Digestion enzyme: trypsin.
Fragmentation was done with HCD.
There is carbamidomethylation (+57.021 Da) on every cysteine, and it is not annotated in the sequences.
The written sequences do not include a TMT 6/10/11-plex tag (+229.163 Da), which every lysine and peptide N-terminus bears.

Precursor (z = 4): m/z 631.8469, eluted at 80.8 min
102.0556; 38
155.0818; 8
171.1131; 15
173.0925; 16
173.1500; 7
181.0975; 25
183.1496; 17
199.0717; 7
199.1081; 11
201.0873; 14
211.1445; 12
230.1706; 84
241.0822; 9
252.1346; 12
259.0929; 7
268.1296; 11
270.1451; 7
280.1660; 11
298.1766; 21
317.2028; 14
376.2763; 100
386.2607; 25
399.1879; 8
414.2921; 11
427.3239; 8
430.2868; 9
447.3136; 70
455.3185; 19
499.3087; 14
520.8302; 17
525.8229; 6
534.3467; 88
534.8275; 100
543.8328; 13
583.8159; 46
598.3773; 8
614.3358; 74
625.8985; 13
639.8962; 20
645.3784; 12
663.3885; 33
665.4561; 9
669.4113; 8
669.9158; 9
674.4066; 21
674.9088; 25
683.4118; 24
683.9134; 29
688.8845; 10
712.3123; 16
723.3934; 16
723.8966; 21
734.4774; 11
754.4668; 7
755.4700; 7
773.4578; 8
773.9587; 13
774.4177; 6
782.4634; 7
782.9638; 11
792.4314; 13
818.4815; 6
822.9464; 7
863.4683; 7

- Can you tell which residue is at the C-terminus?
  K, lysine.

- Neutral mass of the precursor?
  M = (m/z − 1.00728) × 4 = 2523.358 Da.

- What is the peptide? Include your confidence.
  #1 SLS[Phospho]DPKPLSPTAEESAK (98%)

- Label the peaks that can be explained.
  102.0556 immonium E, 155.0818 TA-H2O internal, 171.1131 PT-CO internal, 173.0925 TA internal, 181.0975 PT-H2O internal, 183.1496 PL-CO internal, 199.1081 PT internal, 201.0873 AE internal, 211.1445 PL internal, 230.1706 tag ion, 241.0822 EE-H2O internal, 252.1346 PTA-H2O internal, 259.0929 EE internal, 270.1451 PTA internal, 280.1660 PLS-H2O internal, 298.1766 PLS internal, 317.2028 b1+, 376.2763 y1+, 399.1879 PTAE internal, 427.3239 PK-CO internal, 430.2868 b2+, 447.3136 y2+, 455.3185 PK internal, 499.3087 b3-H3PO4+, 534.3467 y3+, 534.8275 b6-H3PO4++, 583.8159 b6++, 614.3358 b4-H3PO4+, 639.8962 b8-H3PO4++, 645.3784 y4-H2O+, 663.3885 y4+, 665.4561 PKPL internal, 683.4118 b9-H3PO4++, 683.9134 b9-H3PO4++ 13C, 688.8845 b8++, 712.3123 b4+, 723.3934 b9-H2O++, 723.8966 b9-H2O++ 13C, 774.4177 y5-H2O+, 782.4634 b11-H3PO4++, 782.9638 b11-H3PO4++ 13C, 792.4314 y5+, 863.4683 y6+